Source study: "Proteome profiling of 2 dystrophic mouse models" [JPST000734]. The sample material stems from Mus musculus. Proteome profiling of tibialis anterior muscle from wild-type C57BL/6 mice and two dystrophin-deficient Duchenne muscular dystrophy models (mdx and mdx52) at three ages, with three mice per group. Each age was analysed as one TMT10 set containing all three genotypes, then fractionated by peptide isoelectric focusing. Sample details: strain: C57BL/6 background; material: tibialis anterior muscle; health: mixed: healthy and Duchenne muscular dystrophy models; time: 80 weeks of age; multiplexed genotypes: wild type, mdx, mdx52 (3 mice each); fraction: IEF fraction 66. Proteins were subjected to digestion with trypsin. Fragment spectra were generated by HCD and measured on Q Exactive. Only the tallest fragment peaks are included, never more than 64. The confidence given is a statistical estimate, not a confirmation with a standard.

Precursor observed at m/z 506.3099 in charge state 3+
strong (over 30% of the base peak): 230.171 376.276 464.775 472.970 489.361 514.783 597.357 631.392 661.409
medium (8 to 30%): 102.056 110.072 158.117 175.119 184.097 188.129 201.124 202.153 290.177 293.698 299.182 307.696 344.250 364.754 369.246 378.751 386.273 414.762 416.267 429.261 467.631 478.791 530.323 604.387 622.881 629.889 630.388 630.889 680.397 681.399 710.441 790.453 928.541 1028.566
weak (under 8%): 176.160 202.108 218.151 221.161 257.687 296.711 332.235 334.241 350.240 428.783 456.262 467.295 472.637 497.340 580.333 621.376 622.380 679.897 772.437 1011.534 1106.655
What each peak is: 376.276 [y1] | 489.361 [y2] | 604.387 [y3] | 661.409 [y4] | 790.453 [y5] | 386.273 [b1] | 307.696 [b2 2+] | 1028.566 [b6] | 514.783 [b6 2+] | 772.437 [y5-H2O] | 597.357 [b2-NH3] | 299.182 [b2-NH3 2+] | 710.441 [b3-NH3] | 1011.534 [b6-NH3] | 102.056 [E immonium] | 230.171 [intact tag]
Candidate: (+229.16)-RK(+100.02)LEGDLK(+229.16)
Assignment confidence: 90%
Modifications: a TMT 6/10/11-plex tag on the N-terminus, succinylation on K2 and a TMT 6/10/11-plex tag on K8 | Formula: C61[13C]8H119N15[15N]2O20 | Theoretical neutral mass: 1515.9026 Da | Explained intensity: 43% | Cleavages seen: 7 of 7 | Stretches of unproven order: none